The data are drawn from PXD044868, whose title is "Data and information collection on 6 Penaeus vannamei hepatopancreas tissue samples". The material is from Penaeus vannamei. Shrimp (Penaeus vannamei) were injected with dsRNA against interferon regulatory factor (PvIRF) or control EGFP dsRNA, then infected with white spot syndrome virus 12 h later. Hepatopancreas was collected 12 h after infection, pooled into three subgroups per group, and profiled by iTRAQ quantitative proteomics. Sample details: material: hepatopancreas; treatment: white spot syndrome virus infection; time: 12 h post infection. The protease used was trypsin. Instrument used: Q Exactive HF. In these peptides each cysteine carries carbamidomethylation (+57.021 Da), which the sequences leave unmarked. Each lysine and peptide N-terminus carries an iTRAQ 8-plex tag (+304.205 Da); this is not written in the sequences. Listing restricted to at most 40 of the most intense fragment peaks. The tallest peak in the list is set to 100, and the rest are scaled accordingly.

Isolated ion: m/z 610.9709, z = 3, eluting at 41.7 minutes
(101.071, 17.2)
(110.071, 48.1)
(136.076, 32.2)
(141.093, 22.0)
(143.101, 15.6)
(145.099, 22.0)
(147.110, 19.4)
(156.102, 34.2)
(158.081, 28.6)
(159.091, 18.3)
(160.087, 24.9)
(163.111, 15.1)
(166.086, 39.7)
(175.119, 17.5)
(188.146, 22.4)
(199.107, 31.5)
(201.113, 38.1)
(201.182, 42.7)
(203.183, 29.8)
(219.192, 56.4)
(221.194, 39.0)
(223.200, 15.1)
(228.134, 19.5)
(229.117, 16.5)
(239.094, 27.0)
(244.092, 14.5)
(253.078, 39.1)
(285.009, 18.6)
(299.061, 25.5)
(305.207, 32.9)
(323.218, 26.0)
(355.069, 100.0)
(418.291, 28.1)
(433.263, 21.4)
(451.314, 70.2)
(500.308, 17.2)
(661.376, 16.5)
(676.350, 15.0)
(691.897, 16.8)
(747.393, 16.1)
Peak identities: 101.071 Q immonium, 166.086 y1, 433.263 b1, 676.350 b3, 747.393 b4
Sequences that fit: {"QNEASQVSITSTDF": 0.55}
Neutral mass: 1829.891 Da